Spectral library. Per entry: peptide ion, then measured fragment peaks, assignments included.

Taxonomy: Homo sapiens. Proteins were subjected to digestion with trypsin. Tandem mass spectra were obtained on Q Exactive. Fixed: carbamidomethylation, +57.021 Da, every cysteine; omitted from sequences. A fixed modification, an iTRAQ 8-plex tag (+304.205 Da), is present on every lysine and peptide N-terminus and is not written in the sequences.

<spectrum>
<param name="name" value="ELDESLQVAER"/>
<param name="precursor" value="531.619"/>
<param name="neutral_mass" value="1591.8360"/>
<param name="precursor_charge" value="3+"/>
<mz>101.071 102.055 110.072 112.076 136.076 141.093 141.102 143.100 145.100 147.109 153.109 155.082 158.081 159.104 160.088 162.095 163.111 173.128 175.119 183.113 199.072 200.139 201.087 201.123 201.183 203.183 219.193 221.194 227.130 229.117 242.150 245.077 257.160 287.135 292.661 304.162 305.210 314.098 340.161 358.172 375.198 376.247 406.257 413.230 414.234 418.294 434.252 451.315 456.255 474.267 519.344 547.338 584.315 585.300 602.326 644.358 662.363 715.410 757.487 791.404 802.440 860.426 878.440 906.448</mz>
<intensity>314 519 174 720 355 264 164 255 303 267 335 201 10000 214 566 734 241 343 1736 280 158 176 225 157 535 275 345 215 174 198 291 219 288 165 198 242 285 172 171 236 942 262 239 155 1405 217 1987 355 192 1187 191 540 286 576 1112 180 1307 380 261 463 407 605 356 168</intensity>
<ion>"imm Q" "imm E" "" "" "" "" "" "" "" "" "" "" "" "" "" "" "" "" "y(1)" "" "" "" "" "" "" "" "" "" "" "" "" "" "" "y(2)-NH3" "y(5)-H2O^2" "y(2)" "tag ion" "" "" "y(3)-NH3" "y(3)" "" "a(1)" "" "" "" "b(1)" "" "y(4)-H2O" "y(4)" "a(2)" "b(2)" "y(5)-H2O" "y(5)-NH3" "y(5)" "b(3)-H2O" "b(3)" "y(6)" "" "b(4)" "y(7)" "b(5)-H2O" "b(5)" ""</ion>
</spectrum>
Assignment confidence: very high

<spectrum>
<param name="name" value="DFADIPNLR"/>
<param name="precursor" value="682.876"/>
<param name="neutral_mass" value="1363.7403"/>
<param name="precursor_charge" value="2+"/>
<mz>102.055 110.072 112.087 136.076 139.087 141.093 141.102 143.100 145.100 145.110 147.109 149.116 157.097 158.092 159.092 159.103 160.088 161.111 162.094 163.098 163.111 175.119 183.149 201.182 203.184 205.191 212.103 219.193 221.194 235.107 271.176 288.203 305.208 322.236 325.188 334.140 385.220 404.278 418.295 419.236 420.236 439.267 451.316 465.246 482.272 499.299 517.357 539.309 567.303 594.377 595.357 612.383 638.338 641.303 727.409 753.369 798.442 866.456 945.515 1060.542 1146.561 1204.622 1220.645 1222.635</mz>
<intensity>426 1075 297 1065 486 775 461 1212 1282 517 918 337 291 634 490 441 427 328 514 805 722 3350 299 2981 1422 563 1821 1237 534 320 658 581 685 349 1166 332 791 383 792 355 5381 345 1436 596 2080 2590 442 635 854 330 783 10000 814 377 638 4688 381 820 2169 2510 358 312 307 443</intensity>
<ion>"" "" "imm R-NH3" "" "" "" "" "" "" "" "" "" "" "y(1)-NH3" "" "" "" "" "" "" "" "y(1)" "" "" "" "" "int(PN)" "" "" "" "y(2)-NH3" "y(2)" "" "" "int(IPN)" "int(FAD)" "y(3)-NH3" "" "" "" "b(1)" "" "" "" "y(4)-NH3" "y(4)" "" "a(2)" "b(2)" "" "y(5)-NH3" "y(5)" "b(3)" "" "y(6)" "b(4)" "y(7)" "b(5)" "y(8)" "" "" "" "" ""</ion>
</spectrum>
Assignment confidence: very high

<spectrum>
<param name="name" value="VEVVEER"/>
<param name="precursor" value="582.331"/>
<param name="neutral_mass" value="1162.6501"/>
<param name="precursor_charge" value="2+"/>
<mz>102.055 110.072 112.087 139.087 141.094 141.103 143.100 145.101 145.110 147.109 149.116 158.092 159.104 160.088 161.111 162.095 163.111 175.119 201.183 203.184 205.190 219.193 221.195 223.201 229.118 240.098 259.092 287.134 304.162 304.223 305.211 328.186 335.149 373.333 374.232 376.248 376.287 377.346 392.242 398.166 404.278 418.294 447.281 451.316 477.365 479.368 505.328 532.268 533.322 566.354 594.354 631.342 632.393 649.381 661.452 731.461 760.385 858.490 859.453 945.480 1003.534 1019.555 1021.555 1022.574</mz>
<intensity>934 2505 1079 1467 2390 1246 3812 3640 2184 3115 1436 2123 1712 7846 1216 8671 1676 8511 10000 4215 2601 4378 1651 968 2401 846 815 1180 7243 1263 2868 975 2035 1786 1180 2326 716 2498 1225 773 3881 1607 2220 4319 2031 1883 1023 1323 3772 748 2458 2408 2507 872 1365 996 3219 963 6805 762 766 871 1150 717</intensity>
<ion>"imm E" "" "imm R-NH3" "" "" "" "" "" "" "" "" "y(1)-NH3" "" "" "" "" "" "y(1)" "" "" "" "" "" "" "" "" "" "y(2)-NH3" "y(2)" "" "tag ion" "int(EVV)" "" "" "" "" "a(1)" "" "" "" "b(1)" "" "" "" "" "" "a(2)" "y(4)" "b(2)" "" "" "y(5)" "b(3)" "" "" "b(4)" "y(6)" "" "" "" "" "" "" ""</ion>
</spectrum>
Assignment confidence: very high